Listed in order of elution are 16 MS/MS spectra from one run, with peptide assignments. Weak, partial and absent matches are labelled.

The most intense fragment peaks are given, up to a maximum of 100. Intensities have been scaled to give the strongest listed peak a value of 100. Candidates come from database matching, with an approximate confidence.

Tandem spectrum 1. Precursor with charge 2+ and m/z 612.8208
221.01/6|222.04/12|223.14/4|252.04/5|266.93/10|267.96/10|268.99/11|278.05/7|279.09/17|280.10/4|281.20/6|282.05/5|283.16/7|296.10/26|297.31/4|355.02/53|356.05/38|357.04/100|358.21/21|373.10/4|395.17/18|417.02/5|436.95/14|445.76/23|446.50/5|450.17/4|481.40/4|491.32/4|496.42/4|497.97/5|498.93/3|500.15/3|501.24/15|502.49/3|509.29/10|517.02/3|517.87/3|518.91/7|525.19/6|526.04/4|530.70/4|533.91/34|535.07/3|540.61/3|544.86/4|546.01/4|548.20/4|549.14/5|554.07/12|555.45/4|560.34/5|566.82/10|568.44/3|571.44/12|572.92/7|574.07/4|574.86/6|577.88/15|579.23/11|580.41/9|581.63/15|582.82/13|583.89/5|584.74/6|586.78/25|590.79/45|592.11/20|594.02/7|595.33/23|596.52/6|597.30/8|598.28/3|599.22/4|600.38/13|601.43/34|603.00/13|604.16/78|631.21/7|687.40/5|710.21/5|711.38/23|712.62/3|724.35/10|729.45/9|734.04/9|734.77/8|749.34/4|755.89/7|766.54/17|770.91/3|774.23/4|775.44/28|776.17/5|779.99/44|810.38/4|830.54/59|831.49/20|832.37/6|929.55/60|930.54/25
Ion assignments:
ion	m/z
y5	501.24
y7 +NN	729.45
y8 +T	830.54
y9 +V	929.55
y10 2+ +H	533.91
b2 +[Carbamidomethyl]-TH	296.10
b3 +V	395.17
b6 +TNN	724.35
y6-H2O	597.30
y7-H2O	711.38
b2-H2O	278.05
precursor-H2O 2+	604.16
y8 13C	831.49
y9 13C	930.54
Putative peptide: [Carbamidomethyl]-THVTNNPGTVK
Match confidence: moderate
Other contenders: TH[Carbamidomethyl]VTNNPGTVK, very low

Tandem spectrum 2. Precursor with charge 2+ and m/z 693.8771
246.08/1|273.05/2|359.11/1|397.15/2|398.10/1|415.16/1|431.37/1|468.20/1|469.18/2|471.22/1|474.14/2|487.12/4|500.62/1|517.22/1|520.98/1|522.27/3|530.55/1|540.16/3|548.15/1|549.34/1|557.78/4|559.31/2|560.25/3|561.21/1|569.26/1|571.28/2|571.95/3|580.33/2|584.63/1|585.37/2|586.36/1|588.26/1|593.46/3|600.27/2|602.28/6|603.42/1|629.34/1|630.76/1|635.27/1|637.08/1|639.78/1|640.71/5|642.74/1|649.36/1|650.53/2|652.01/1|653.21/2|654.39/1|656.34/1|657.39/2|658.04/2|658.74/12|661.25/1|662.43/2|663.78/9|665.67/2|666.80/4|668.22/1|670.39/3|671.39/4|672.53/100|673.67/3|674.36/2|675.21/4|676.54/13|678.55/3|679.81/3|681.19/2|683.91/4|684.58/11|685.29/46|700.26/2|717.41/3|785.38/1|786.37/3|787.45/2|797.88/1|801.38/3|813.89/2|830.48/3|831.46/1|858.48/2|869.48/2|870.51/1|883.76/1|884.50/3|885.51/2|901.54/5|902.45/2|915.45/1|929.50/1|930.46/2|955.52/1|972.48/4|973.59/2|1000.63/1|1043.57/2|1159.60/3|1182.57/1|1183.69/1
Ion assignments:
ion	m/z
y3 +K[Carbamyl]QR	474.14
y4 +K	602.28
y5 +D	717.41
y6 +L	830.48
y7 +A	901.54
y8 +A	972.48
y9 +A	1043.57
y9 2+	522.27
y10 2+ +A	557.78
y11 2+ +A	593.46
y12 2+ +N	650.53
b3 +SNA	273.05
b8	670.39
y4-NH3	585.37
y7-NH3	884.50
b7-NH3	540.16
precursor-H2O 2+	685.29
y4 13C	603.42
y6 13C	831.46
y7 13C	902.45
y8 13C	973.59
Putative peptide: SNAAAAALDKK[Carbamyl]QR
Match confidence: low
Other contenders: SNAAAAALDK[Carbamyl]KQR, low

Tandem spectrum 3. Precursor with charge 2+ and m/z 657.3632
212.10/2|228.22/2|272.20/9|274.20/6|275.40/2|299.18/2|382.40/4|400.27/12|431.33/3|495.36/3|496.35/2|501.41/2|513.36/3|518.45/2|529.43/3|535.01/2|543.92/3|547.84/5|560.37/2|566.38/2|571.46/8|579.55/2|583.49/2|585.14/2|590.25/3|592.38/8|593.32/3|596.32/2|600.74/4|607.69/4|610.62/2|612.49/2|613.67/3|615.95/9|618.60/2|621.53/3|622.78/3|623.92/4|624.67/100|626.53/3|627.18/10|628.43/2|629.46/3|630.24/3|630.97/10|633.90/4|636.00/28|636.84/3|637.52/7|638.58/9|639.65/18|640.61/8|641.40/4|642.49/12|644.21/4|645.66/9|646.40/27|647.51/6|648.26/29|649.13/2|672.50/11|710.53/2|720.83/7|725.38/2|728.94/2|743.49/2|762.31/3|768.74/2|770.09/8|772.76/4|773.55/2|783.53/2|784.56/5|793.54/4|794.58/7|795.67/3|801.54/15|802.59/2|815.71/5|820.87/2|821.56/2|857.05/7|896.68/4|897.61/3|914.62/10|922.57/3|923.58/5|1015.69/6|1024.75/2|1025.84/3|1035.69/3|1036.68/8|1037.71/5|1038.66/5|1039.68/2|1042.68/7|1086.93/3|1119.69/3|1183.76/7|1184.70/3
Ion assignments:
ion	m/z
y2 +PR	272.20
y4 +K[Carbamyl]Q	571.46
y5 +T	672.50
y6 +E	801.54
y8 +TL	1015.69
y9 2+ +A	543.92
b5	513.36
b6 +E	642.49
b7 +T	743.49
b9 +K[Carbamyl]Q	1042.68
y6-H2O	783.53
y6-NH3	784.56
y10-NH3	1183.76
b5-H2O	495.36
y3 or b4	400.27
y7 or b8	914.62
precursor-H2O 2+	648.26
y6 13C	802.59
y10-NH3 13C	1184.70
Putative peptide: INATLETK[Carbamyl]QPR
Match confidence: high
Other contenders: none

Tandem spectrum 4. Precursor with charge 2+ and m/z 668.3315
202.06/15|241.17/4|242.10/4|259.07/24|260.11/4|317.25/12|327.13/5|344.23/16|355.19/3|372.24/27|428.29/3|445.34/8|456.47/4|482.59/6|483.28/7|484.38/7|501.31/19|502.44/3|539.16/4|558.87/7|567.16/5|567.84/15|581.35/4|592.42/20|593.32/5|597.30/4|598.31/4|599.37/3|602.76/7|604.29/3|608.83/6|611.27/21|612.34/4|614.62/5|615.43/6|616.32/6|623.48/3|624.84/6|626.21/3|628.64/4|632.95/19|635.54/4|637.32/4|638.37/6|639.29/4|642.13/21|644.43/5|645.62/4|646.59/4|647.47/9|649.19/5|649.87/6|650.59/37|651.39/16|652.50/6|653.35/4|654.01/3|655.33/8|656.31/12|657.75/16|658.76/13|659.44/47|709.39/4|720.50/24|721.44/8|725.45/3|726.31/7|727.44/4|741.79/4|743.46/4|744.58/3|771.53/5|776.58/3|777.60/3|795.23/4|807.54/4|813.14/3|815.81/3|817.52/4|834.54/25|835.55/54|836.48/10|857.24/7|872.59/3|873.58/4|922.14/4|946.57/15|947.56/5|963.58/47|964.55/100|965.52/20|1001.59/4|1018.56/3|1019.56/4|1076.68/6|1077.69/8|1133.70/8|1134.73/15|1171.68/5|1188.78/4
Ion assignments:
ion	m/z
y3 +GLK	317.25
y4 +Q	445.34
y5 +F	592.42
y7 +GA	720.50
y8 +N[Deamidated]	835.55
y9 +E	964.55
y10 +I	1077.69
y11 +G	1134.73
y11 2+	567.84
b2 +NS	202.06
b3 +G	259.07
b4 +I	372.24
b5 +E	501.31
b6 +N[Deamidated]	616.32
b10	1019.56
b11 +G	1076.68
y4-NH3	428.29
y8-H2O	817.52
y9-H2O	946.57
b3-H2O	241.17
b3-NH3	242.10
b4-NH3	355.19
b5-H2O	483.28
b7-H2O	655.33
b7-NH3	656.31
b8-H2O	726.31
b10-H2O	1001.59
b12-H2O	1171.68
a4	344.23
precursor-H2O 2+	659.44
b5 13C	502.44
y5 13C	593.32
y7 13C	721.44
y8 13C	836.48
y9 13C	965.52
Putative peptide: NSGIEN[Deamidated]GAFQGLK
Match confidence: very high
Other contenders: none

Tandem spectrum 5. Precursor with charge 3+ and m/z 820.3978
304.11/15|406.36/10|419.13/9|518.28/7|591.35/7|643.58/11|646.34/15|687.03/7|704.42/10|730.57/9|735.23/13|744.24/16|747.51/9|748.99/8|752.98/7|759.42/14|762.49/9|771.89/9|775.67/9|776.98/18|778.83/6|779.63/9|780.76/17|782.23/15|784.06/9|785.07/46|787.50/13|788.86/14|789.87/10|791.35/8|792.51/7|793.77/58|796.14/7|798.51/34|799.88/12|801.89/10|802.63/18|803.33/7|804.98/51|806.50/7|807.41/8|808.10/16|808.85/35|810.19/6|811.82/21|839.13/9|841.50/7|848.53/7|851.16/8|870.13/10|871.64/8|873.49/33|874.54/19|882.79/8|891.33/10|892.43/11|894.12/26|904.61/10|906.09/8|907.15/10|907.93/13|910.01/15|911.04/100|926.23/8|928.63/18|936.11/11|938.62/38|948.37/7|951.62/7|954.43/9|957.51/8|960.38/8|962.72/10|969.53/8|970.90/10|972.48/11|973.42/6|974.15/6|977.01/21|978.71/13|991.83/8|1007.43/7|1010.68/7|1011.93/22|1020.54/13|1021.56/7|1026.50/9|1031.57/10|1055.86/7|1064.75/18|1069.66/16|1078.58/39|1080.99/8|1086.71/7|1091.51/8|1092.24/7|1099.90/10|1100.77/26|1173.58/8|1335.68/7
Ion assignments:
ion	m/z
y2 +ER	304.11
y3 +D	419.13
y4 +V	518.28
y5 +Q	646.34
y6 +L	759.42
y7 +N	873.49
y8 +V	972.48
y9 +N	1086.71
y10 +S	1173.58
y14 2+	801.89
y15 2+ +H	870.13
y17 2+ +N[Deamidated]K	991.83
y19 2+ +AF	1100.77
b13 2+	744.24
b14 2+ +V	793.77
b15 2+ +N	851.16
b19 2+	1078.58
b9-H2O	1026.50
b14-H2O 2+	785.07
b19-H2O 2+ or y9-NH3	1069.66
y7 13C	874.54
y8 13C	973.42
Putative peptide: C[Carbamidomethyl]VAFN[Deamidated]KHGEIESNVNLQVDER
Match confidence: moderate
Other contenders: C[Carbamidomethyl]VAFNKHGEIESNVNLQVDER as its M+1 isotope, very low

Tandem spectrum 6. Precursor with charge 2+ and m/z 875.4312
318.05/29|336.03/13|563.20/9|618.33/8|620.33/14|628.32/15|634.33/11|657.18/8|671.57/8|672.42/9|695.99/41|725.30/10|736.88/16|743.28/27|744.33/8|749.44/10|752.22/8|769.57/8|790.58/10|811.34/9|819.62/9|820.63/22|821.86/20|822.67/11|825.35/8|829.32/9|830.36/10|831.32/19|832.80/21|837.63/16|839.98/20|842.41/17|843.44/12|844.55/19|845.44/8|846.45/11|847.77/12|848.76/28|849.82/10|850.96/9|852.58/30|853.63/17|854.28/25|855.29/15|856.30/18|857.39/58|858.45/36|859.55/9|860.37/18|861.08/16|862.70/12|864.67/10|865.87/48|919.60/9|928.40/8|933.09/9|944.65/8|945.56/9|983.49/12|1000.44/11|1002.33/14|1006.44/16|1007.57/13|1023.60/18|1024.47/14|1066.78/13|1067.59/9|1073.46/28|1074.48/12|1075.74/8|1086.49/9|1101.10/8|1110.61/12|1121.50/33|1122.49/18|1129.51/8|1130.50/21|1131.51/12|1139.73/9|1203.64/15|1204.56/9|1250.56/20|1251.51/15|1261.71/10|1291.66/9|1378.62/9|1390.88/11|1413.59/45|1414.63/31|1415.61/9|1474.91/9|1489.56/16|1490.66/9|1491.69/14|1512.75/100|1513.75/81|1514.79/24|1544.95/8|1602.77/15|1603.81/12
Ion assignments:
ion	m/z
y5	620.33
y6 +E	749.44
y8 +EQ	1006.44
y9 +D	1121.50
y10 +E	1250.56
y11 +Y	1413.59
y12 +V	1512.75
b3 +HVV	336.03
b5 +YE	628.32
b6 +D	743.28
b8 +EQ	1000.44
b9 +E	1129.51
b11 2+ +NF	695.99
b12 +V	1489.56
b13 +L	1602.77
y7-NH3	860.37
b6-H2O	725.30
b7-H2O	854.28
precursor-H2O 2+	865.87
b6 13C	744.33
b7-H2O 13C	855.29
y8 13C	1007.57
y9 13C	1122.49
y10 13C	1251.51
y11 13C	1414.63
b12 13C	1490.66
y12 13C	1513.75
b13 13C	1603.81
Putative peptide: HVVYEDEQENFVLK as its M+1 isotope
Match confidence: very high
Other contenders: none

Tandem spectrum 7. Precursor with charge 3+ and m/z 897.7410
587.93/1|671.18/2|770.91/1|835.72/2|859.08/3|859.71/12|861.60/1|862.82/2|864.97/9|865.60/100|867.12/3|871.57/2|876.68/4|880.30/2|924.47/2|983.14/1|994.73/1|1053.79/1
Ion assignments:
ion	m/z
b8	924.47
b15 2+	859.08
precursor-H3PO4 3+	864.97
Putative peptide: AFTGREFDELS[Phospho]PSAQRDAC[Carbamidomethyl]LNAR
Match confidence: very low
Other contenders: AFTGREFDELSPS[Phospho]AQRDAC[Carbamidomethyl]LNAR, very low

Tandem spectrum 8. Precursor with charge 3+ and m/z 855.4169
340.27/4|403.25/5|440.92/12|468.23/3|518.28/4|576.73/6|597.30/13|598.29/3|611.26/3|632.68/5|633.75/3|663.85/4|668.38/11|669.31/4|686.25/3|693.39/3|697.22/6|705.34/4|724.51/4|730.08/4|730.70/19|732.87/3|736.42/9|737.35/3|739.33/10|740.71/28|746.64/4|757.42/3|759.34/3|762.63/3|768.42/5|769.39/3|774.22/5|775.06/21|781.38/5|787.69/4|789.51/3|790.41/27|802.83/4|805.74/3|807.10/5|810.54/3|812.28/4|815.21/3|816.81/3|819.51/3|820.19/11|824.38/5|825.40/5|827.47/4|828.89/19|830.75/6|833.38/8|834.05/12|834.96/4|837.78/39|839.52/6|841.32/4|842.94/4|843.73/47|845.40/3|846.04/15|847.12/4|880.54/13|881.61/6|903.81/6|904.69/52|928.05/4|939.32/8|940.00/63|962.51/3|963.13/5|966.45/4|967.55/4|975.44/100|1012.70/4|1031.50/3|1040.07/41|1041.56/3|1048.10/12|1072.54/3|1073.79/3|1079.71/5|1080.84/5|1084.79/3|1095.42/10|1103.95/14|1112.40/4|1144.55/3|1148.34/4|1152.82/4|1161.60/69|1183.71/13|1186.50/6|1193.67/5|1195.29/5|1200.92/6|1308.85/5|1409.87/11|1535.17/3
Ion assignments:
ion	m/z
y3 +LDR	403.25
y4 +D	518.28
y7 +PQH	880.54
y7 2+	440.92
y12 2+	740.71
y13 2+ +V	790.41
y15 2+ +VE	904.69
y16 2+ +A	940.00
y17 2+ +A	975.44
y18 2+ +E	1040.07
y19 2+ +Q	1103.95
y19 3+	736.42
y20 2+ +D	1161.60
y20 3+	775.06
b6	686.25
b7 +A	757.42
b15 2+	842.94
y14-H2O 2+	846.04
b4-H2O	468.23
b5-H2O	597.30
b6-H2O	668.38
b7-H2O	739.33
b15-H2O 2+	834.05
y19-H2O 3+ or y19-NH3 3+	730.70
y19-H2O 2+ or y19-NH3 2+	1095.42
y7 13C	881.61
Putative peptide: EIDQEAAVEVSQ[Deamidated]LRDPQHDLDR
Match confidence: moderate
Other contenders: EIDQEAAVEVSQLRDPQ[Deamidated]HDLDR, very low; EIDQEAAVEVSQLR[Deamidated]DPQHDLDR, very low

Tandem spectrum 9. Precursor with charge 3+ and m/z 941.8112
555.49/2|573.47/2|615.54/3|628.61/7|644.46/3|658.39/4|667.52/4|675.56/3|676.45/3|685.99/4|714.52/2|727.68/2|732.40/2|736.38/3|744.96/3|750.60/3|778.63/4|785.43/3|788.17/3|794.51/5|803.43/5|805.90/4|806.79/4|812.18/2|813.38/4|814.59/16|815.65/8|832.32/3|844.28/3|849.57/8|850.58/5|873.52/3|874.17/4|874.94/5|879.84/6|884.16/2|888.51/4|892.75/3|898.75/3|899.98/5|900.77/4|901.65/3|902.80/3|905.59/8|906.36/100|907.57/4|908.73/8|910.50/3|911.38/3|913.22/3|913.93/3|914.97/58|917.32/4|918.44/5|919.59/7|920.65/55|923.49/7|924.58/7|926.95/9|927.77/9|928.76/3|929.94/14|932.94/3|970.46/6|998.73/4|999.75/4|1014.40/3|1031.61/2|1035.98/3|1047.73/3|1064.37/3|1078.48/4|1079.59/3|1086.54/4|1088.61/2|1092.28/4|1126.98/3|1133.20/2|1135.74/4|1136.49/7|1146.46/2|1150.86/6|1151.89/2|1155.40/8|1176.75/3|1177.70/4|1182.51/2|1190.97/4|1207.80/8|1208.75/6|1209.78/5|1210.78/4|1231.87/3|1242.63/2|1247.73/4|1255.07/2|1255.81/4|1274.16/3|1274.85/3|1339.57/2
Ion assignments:
ion	m/z
y5	644.46
y7 +GI	814.59
y8 +I	927.77
y9 +A	998.73
y11 +EQ	1255.81
y16 2+	914.97
y7 13C	815.65
y8 13C	928.76
Putative peptide: EFEM[Oxidation]SNLQSKIEDEQAIGIQLQKK as its M+1 isotope
Match confidence: low
Other contenders: EFEM[Oxidation]SNLQ[Deamidated]SKIEDEQAIGIQLQKK, very low; EFEM[Oxidation]SN[Deamidated]LQSKIEDEQAIGIQLQKK, very low

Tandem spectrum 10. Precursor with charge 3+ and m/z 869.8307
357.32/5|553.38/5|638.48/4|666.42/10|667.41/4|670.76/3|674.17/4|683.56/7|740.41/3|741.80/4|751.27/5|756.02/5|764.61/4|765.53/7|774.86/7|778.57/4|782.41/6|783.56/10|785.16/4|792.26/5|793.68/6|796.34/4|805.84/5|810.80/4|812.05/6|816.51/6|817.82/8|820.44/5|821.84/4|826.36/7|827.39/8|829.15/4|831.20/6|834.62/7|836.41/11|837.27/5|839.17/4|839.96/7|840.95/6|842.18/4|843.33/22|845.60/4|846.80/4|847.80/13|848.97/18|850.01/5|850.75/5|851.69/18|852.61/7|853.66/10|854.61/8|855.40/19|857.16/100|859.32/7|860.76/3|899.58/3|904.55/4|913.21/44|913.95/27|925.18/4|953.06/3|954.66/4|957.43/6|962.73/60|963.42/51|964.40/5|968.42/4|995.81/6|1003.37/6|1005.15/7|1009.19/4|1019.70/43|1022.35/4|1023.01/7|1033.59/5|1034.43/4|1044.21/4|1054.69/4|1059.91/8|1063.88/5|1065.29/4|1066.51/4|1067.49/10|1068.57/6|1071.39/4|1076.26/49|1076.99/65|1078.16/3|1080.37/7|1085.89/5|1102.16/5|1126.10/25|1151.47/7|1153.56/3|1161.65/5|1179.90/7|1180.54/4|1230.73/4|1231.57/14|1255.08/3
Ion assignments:
ion	m/z
y14 2+	857.16
y15 2+ +I	913.21
y16 2+ +V	962.73
y17 2+ +L	1019.70
y18 2+ +N	1076.99
y19 2+ +V	1126.10
b4	357.32
b8	782.41
b22 2+	1231.57
b7-NH3	666.42
b7-NH3 13C	667.41
Putative peptide: VGEAVNLVIPFQ[Deamidated]GKPRPELTWKK
Match confidence: low
Other contenders: none

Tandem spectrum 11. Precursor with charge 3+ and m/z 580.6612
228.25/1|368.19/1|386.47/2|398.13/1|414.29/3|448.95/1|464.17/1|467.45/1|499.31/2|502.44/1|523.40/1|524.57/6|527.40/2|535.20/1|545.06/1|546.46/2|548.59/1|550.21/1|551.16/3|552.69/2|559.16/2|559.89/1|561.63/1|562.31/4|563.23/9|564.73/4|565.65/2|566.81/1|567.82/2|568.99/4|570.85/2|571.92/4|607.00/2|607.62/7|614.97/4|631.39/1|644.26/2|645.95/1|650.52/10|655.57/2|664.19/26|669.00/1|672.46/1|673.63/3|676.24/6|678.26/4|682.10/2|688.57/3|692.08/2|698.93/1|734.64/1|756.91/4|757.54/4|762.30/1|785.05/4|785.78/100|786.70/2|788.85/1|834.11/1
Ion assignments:
ion	m/z
y11 2+	607.62
y12 2+ +I	664.19
y13 2+ +W	756.91
y14 2+ +G	785.78
b4	414.29
Putative peptide: GIGWIPIGSLDQEKVK
Match confidence: high
Other contenders: none

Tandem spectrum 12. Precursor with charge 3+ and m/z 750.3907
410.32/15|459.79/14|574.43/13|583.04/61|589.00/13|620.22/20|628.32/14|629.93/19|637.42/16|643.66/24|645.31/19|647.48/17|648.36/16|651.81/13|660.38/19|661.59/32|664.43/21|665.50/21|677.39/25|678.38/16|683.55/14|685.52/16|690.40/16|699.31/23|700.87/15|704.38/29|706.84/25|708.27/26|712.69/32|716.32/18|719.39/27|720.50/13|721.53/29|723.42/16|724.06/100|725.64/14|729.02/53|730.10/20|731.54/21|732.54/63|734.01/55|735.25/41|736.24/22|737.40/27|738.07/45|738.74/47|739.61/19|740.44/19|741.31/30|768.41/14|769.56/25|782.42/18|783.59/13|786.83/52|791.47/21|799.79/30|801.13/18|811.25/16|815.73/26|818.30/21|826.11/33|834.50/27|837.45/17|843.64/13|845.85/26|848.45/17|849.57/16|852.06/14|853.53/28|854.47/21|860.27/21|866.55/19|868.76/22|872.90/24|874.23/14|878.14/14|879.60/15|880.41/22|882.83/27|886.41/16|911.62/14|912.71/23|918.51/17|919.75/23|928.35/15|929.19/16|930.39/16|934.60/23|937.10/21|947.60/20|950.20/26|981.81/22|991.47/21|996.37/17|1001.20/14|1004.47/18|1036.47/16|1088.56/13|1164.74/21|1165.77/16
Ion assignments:
ion	m/z
y6	660.38
y8 +SS	834.50
y12 2+	629.93
y15 2+ +FNM	826.11
y19 2+	1004.47
y20 3+ +Q	712.69
b9	991.47
b10 +P	1088.56
b12 2+ +LT	651.81
b16 2+	852.06
y9 or y17 2+	947.60
Putative peptide: LQGGKDFNMPLTISSLK[Carbamyl]DGGK
Match confidence: moderate
Other contenders: LQGGKDFNMPLTISSLKDGGK[Carbamyl], very low

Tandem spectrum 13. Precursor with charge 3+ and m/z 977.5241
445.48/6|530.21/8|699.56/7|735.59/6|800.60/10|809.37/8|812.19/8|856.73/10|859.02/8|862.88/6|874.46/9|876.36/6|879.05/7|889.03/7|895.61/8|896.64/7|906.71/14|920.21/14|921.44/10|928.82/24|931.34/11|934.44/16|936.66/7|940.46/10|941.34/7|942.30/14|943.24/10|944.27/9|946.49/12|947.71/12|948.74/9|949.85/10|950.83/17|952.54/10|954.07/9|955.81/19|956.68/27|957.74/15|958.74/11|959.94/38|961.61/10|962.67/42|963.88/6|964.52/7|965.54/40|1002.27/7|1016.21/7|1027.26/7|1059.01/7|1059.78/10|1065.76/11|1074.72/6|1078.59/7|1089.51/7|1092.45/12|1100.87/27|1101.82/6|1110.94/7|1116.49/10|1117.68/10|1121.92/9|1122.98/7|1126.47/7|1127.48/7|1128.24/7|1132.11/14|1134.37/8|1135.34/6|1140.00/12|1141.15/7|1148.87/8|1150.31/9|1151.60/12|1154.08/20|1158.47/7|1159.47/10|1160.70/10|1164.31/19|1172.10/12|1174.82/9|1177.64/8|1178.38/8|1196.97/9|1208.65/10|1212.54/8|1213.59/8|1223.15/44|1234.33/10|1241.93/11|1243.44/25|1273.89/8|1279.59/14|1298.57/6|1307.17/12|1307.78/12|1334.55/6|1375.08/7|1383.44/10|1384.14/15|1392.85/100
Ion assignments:
ion	m/z
y17 2+	879.05
y19 2+ +SS	965.54
y22 2+ +NRT	1151.60
b19 2+	1002.27
b25 2+	1307.78
b27 2+ +AV	1392.85
Putative peptide: SLEDALNRTSSVTLQ[Deamidated]TITAQNAAVQAVK
Match confidence: low
Other contenders: SLEDALN[Deamidated]RTSSVTLQTITAQNAAVQAVK, very low; SLEDALNRTSSVTLQTITAQNAAVQAVK as its M+1 isotope, very low

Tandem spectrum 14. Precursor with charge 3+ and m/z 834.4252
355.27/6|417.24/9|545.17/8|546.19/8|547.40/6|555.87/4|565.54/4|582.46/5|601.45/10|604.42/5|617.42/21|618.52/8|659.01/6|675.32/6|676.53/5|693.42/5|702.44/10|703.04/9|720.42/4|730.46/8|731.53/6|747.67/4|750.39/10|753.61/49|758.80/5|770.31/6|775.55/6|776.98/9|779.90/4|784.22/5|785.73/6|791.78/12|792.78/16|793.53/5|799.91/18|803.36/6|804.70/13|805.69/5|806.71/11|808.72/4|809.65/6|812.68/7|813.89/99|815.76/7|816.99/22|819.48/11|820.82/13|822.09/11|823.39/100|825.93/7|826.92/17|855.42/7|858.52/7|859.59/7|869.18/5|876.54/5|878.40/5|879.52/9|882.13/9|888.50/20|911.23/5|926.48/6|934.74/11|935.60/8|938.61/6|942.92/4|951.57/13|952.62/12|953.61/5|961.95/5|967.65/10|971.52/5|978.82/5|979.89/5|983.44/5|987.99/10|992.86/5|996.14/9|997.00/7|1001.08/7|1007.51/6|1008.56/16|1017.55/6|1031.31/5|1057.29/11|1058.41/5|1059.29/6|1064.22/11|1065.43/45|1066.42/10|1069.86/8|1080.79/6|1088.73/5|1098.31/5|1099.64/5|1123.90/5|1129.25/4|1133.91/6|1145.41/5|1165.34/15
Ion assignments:
ion	m/z
y4	417.24
y6 +AE	617.42
y7 +I	730.46
y8 +Q	858.52
y11 2+ +LTE	601.45
y13 2+ +SD	702.44
y15 2+ +EI	823.39
y17 2+ +QQ	951.57
y19 2+ +NL	1065.43
b7	855.42
b14 2+	822.09
y6 13C	618.52
Putative peptide: ENKNLQQEISDLTEQIAEGGKR as its M+1 isotope
Match confidence: very low
Other contenders: ENKNLQQ[Deamidated]EISDLTEQIAEGGKR, very low; ENKNLQ[Deamidated]QEISDLTEQIAEGGKR, very low; ENKN[Deamidated]LQQEISDLTEQIAEGGKR, very low

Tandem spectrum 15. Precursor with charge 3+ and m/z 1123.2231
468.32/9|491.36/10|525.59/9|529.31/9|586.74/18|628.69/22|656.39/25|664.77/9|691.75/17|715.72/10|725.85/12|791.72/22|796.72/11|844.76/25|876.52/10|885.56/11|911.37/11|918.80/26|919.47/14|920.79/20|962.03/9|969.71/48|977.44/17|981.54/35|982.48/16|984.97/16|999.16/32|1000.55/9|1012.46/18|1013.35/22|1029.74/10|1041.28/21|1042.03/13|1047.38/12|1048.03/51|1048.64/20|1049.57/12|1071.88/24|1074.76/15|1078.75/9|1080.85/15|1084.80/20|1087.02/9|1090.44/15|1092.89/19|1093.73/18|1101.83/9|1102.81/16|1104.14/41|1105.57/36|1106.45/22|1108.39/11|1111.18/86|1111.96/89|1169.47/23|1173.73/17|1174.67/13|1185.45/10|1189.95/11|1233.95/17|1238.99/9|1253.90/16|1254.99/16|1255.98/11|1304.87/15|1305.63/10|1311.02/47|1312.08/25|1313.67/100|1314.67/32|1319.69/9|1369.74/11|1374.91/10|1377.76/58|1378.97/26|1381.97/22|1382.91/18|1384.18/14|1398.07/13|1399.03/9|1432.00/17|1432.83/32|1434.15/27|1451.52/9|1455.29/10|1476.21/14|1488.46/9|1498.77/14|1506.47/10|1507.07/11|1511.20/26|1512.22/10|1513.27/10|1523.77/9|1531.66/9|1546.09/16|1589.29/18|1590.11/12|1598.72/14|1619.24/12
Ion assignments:
ion	m/z
y5	586.74
y6 +E	715.72
y7 +E	844.76
y8 +H	981.54
y11 +SLE	1311.02
y12 +A	1381.97
y13 +E	1511.20
y14 2+ +A	791.72
y17 2+ +LEE	977.44
y21 2+	1169.47
y22 2+ +E	1233.95
y23 2+ +C[Carbamidomethyl]	1313.67
y24 2+ +K	1377.76
y26 2+ +QE	1506.47
b18 2+	1029.74
y16 2+ or b16-H2O 2+	920.79
y8 13C	982.48
y11 13C	1312.08
y12 13C	1382.91
y13 13C	1512.22
Putative peptide: QVEQEKC[Carbamidomethyl]ELQ[Deamidated]AALEEAEASLEHEEGKILR
Match confidence: very low
Other contenders: QVEQEKC[Carbamidomethyl]EIQ[Deamidated]AALEEAEASLEHEEGKILR, very low; QVEQEKC[Carbamidomethyl]ELQAALEEAEASLEHEEGKILR as its M+1 isotope, very low

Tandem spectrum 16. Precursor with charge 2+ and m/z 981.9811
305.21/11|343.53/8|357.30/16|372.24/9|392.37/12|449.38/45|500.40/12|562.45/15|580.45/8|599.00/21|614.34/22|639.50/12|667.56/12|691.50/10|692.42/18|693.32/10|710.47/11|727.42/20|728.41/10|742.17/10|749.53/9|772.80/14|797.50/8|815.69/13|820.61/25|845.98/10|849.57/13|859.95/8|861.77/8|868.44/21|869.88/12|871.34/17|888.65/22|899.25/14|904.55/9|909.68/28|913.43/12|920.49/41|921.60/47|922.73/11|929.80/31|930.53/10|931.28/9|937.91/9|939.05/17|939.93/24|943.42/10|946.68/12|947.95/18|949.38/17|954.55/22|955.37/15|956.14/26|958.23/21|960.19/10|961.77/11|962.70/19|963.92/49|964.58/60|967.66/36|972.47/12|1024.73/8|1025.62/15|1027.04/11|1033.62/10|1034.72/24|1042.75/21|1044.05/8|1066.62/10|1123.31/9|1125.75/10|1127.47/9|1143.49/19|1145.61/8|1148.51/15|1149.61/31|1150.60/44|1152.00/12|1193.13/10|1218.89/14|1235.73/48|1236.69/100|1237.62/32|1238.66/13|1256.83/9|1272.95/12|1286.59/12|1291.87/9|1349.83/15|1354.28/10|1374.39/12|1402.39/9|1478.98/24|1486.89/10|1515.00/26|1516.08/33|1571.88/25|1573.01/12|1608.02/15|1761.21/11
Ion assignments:
ion	m/z
y3 +TGK	305.21
y4 +S	392.37
y5 +G	449.38
y6 +L	562.45
y7 +Q[Deamidated]	691.50
y8 +E	820.61
y9 +T	921.60
y10 +L	1034.72
y11 +D	1149.61
y12 +S	1236.69
y13 +I	1349.83
y14 +E	1478.98
y15 +E	1608.02
b5	614.34
b6 +I	727.42
b8 +SD	929.80
b9 +L	1042.75
b10 +T	1143.49
b13 +EQ[Deamidated]L	1515.00
b14 +G	1571.88
y9-NH3	904.55
b6-NH3	710.47
b7-NH3	797.50
b9-H2O	1024.73
b9-NH3	1025.62
b10-H2O	1125.75
b6 13C	728.41
y9 13C	922.73
y12 13C	1237.62
b14 13C	1573.01
Putative peptide: NLQEEISDLTEQ[Deamidated]LGSTGK
Match confidence: very high
Other contenders: none

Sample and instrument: Sample: Mus musculus. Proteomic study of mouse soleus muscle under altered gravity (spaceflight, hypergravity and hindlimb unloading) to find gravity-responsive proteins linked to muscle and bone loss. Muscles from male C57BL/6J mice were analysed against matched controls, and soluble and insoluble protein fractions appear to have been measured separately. Protease used: trypsin. Instrument and fragmentation method: LTQ Orbitrap Elite, CID. Fragment masses are of low resolution, good to about 0.5 m/z.